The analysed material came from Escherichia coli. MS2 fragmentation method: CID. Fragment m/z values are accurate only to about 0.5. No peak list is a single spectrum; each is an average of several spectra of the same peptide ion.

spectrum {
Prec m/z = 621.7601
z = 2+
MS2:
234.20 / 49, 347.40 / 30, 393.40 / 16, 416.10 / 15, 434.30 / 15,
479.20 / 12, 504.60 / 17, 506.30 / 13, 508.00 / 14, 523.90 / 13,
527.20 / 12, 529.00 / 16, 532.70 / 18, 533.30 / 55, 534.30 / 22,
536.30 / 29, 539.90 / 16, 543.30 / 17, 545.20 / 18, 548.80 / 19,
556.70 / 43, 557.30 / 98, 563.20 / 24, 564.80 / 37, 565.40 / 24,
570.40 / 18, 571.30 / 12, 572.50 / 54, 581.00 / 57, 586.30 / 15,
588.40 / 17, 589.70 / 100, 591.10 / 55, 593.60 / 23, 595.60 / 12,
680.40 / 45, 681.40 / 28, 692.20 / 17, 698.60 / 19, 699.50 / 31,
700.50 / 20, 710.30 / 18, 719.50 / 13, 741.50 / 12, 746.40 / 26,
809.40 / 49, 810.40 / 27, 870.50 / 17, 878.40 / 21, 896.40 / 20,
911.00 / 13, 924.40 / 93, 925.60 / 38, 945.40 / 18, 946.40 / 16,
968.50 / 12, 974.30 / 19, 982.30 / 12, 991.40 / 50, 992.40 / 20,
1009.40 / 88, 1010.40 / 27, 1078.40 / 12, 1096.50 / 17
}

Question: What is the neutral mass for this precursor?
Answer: 1241.506 Da; that is (m/z − 1.00728) times 2.

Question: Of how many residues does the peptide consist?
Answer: It contains 11 residues.

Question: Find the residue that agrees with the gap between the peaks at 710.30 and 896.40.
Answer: Peak-to-peak difference 186.10; matches tryptophan (W), residue mass 186.08.

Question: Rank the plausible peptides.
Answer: GGGM(ox)DEM(ox)WLSK 0.99

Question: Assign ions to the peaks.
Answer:
234.20 → y2
347.40 → y3
533.30 → y4
680.40 → y5
809.40 → y6
924.40 → y7
536.30 → y8^2
564.80 → y9^2
434.30 → b5
563.20 → b6
710.30 → b7
896.40 → b8
1009.40 → b9
1096.50 → b10
416.10 → b5-H2O
545.20 → b6-H2O
692.20 → b7-H2O
878.40 → b8-H2O
991.40 → b9-H2O
1078.40 → b10-H2O
534.30 → y4 13C
810.40 → y6 13C
925.60 → y7 13C
992.40 → b9-H2O 13C
1010.40 → b9 13C

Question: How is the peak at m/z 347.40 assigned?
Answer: The peak at m/z 347.40 is the ion y3, which here means the last 3 residues (LSK), charge 1+.

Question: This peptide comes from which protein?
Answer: Acetolactate synthase isozyme 3 large subunit (ilvI, P00893), residues 560 to 570.

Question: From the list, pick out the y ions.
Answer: y2, y3, y4, y5, y6, y7, y8 and y9.

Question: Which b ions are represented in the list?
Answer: b5, b6, b7, b8, b9 and b10.